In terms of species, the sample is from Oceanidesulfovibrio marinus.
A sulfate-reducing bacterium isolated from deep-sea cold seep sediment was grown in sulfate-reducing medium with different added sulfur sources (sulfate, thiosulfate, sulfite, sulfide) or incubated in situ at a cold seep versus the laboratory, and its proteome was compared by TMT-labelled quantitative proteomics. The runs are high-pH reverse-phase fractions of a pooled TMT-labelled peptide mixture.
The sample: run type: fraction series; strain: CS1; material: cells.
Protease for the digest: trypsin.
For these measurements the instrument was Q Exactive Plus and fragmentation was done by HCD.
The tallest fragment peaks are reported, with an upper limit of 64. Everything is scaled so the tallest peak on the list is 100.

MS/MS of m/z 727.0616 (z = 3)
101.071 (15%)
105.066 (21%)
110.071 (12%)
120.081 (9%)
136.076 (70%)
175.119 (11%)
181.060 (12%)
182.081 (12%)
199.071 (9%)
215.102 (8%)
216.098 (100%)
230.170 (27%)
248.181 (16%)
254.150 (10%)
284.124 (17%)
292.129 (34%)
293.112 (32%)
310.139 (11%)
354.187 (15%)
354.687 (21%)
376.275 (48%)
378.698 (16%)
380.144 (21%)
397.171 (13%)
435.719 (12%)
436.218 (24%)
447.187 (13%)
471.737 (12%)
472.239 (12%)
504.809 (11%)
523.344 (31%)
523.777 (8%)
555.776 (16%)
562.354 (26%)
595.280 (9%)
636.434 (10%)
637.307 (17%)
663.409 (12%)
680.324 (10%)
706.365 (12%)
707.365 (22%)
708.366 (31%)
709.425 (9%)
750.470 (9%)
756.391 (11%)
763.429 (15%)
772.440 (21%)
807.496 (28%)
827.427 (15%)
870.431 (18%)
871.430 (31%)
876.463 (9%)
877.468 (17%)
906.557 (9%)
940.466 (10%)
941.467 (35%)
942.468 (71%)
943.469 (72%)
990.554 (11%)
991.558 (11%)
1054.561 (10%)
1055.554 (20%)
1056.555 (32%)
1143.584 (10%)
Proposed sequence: (+229.16)-M(+15.99)EIHAPGEYVGNIFK(+229.16) [99%]
Elemental formula: C94[13C]8H157N21[15N]2O27S; Calculated monoisotopic mass: 2178.1549 Da; Backbone bonds with an ion: 9 of 14; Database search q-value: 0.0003; Measured neutral mass: 2178.163 Da
Fragment matches: 136.08: imm Y | 376.28: y1 | 523.34: y2 | 807.50: y5 | 230.17: cleaved tag | 284.12: int. PGE | 637.31: b9++ | 378.70: b4++ | 555.78: b8++ | 827.43: b5 | 763.43: b5-CH4SO | 447.19: int. PGEY | 110.07: imm H | 756.39: b4 | 636.43: y3 | 120.08: imm F | 750.47: y4 | 906.56: y6